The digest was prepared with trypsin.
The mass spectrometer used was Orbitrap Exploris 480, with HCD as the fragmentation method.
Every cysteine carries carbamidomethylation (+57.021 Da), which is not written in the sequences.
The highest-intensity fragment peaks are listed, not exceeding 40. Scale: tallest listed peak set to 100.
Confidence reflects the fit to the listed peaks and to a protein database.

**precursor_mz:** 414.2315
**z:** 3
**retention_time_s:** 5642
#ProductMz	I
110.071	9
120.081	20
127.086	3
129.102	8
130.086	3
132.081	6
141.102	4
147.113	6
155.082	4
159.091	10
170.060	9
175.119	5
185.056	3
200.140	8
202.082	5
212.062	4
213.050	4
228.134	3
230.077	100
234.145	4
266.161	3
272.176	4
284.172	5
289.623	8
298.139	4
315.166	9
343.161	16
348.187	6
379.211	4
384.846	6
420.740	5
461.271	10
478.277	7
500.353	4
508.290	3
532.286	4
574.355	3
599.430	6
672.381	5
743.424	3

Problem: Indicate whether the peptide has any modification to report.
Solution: No, there is none to report.

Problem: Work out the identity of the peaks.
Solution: {"110.071": "immonium H", "120.081": "immonium F", "129.102": "y(1)-H2O", "130.086": "y(1)-NH3", "147.113": "y(1)", "159.091": "immonium W", "266.161": "y(2)-H2O", "272.176": "a(2)", "284.172": "y(2)", "379.211": "internal QIH", "420.740": "y(7)++", "508.290": "y(4)-NH3", "672.381": "y(5)", "743.424": "y(6)"}

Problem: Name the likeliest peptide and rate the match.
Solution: WITPAFQIHK
Chance of being right: 0.99
Alternative assignments: none close